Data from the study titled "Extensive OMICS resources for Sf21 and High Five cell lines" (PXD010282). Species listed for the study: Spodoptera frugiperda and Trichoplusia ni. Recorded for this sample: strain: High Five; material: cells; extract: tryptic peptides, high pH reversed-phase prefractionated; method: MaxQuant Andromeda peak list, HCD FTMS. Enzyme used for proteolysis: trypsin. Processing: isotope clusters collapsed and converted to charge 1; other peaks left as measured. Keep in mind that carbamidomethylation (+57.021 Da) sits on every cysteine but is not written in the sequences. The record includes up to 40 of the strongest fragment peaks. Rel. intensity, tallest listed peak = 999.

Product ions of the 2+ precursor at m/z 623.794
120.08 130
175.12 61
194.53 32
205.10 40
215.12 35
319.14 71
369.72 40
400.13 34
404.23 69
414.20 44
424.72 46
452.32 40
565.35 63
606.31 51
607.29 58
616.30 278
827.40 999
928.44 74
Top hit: FGNTPNPDTQR
Assignment confidence: 99%
Theoretical neutral mass: 1245.5738 Da
Matched intensity: 78%
Cleavages seen: 6 of 10
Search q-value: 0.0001
Protein: Uncharacterized protein LOC113491891 (LOC113491891, A0A7E5V9D7)
Residues: 70-80
Order not shown by the fragments: F1-G2, P5-N6, P7-D8, T9-Q10
Assignments: {"imm F": 120.08, "y1": 175.12, "b2": 205.10, "b3": 319.14, "y3": 404.23, "y7 2+": 414.20, "y5": 616.30, "y7": 827.40}